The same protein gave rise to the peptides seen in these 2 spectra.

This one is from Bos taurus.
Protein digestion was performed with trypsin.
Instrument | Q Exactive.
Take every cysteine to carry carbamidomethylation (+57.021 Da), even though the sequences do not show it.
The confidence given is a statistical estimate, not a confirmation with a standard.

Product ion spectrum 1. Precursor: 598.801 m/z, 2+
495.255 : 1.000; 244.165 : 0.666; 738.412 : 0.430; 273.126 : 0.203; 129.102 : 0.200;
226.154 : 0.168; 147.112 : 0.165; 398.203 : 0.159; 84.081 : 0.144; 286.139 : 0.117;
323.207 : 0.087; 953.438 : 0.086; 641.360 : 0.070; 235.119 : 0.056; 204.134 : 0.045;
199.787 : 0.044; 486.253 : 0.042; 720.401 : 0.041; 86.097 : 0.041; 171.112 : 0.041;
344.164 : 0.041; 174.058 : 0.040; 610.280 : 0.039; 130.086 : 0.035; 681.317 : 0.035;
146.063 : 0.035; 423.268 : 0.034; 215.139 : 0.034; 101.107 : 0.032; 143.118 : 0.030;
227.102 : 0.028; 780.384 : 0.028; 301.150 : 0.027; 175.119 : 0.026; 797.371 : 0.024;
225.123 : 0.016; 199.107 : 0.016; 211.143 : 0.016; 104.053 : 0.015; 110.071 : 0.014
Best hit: (+42.01)-MVADPPKGDPK
Confidence: very high, 99%
Could also be: none close
Peak labels:
m/z 495.255: int PPKGD
m/z 244.165: y2
m/z 738.412: y7
m/z 273.126: b2
m/z 129.102: y1-H2O
m/z 226.154: y2-H2O
m/z 147.112: y1
m/z 398.203: y4-H2O
m/z 84.081: imm. K-NH3
m/z 286.139: int VAD
m/z 323.207: int PPK
m/z 953.438: b9
m/z 641.360: y6
m/z 720.401: y7-H2O
m/z 171.112: int VA
m/z 344.164: b3
m/z 174.058: b1
m/z 130.086: y1-NH3
m/z 146.063: a1
m/z 101.107: imm. K
m/z 143.118: int VA-CO
m/z 301.150: int KGD
m/z 104.053: imm. M

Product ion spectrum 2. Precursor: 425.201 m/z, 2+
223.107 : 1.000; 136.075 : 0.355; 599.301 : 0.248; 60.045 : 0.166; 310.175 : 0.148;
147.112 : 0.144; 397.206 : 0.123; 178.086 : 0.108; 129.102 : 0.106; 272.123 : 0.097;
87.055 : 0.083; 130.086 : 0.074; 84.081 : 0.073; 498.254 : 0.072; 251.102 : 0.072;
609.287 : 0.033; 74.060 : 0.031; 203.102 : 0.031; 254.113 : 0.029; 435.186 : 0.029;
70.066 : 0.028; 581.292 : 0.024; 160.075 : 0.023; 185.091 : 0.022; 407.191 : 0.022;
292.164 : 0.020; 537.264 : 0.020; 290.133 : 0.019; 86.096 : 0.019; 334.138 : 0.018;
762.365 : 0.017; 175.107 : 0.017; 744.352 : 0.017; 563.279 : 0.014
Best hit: SYTTSYK
Confidence: very high, 99%
Could also be: none close
Peak labels:
m/z 223.107: a2
m/z 136.075: imm. Y
m/z 599.301: y5
m/z 60.045: a1
m/z 310.175: y2
m/z 147.112: y1
m/z 397.206: y3
m/z 129.102: y1-H2O
m/z 272.123: int TTS-H2O
m/z 130.086: y1-NH3
m/z 84.081: imm. K-NH3
m/z 498.254: y4
m/z 251.102: b2
m/z 74.060: imm. T
m/z 203.102: int TT
m/z 435.186: b4-H2O
m/z 581.292: y5-H2O
m/z 185.091: int TT-H2O
m/z 292.164: y2-H2O
m/z 290.133: int TTS
m/z 334.138: b3-H2O
m/z 762.365: y6
m/z 175.107: int TT-CO
m/z 744.352: y6-H2O

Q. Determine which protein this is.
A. Neutral amino acid transporter B(0) (SLC1A5, Q95JC7).

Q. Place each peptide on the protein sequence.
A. MVADPPKGDPK (1-11), SYTTSYK (202-208).

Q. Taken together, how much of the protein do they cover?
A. Sequence coverage is 3% (18 of 539 residues).